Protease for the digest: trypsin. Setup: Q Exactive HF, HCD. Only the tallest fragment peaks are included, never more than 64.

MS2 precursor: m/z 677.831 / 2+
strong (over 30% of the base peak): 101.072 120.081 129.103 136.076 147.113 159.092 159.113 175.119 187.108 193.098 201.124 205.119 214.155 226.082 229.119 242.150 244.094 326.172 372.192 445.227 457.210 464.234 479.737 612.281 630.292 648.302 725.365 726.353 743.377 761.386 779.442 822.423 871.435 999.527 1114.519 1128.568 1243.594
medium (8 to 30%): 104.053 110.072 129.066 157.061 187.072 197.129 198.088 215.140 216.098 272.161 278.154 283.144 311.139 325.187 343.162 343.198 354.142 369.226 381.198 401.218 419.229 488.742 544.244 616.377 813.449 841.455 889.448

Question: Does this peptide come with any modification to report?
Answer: No modification to report.

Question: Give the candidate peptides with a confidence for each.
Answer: QLTMSSIQSSSVS
Assignment confidence: near certain, 99%

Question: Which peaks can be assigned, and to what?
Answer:
- 205.119: y2
- 242.150: b2
- 343.198: b3
- 648.302: b6
- 761.386: b7
- 889.448: b8
- 187.108: y2-18
- 325.187: b3-18
- 326.172: b3-17
- 457.210: b4-17
- 544.244: b5-17
- 630.292: b6-18
- 743.377: b7-18
- 871.435: b8-18
- 101.072: a1
- 214.155: a2
- 104.053: imm. M

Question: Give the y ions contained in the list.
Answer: y2.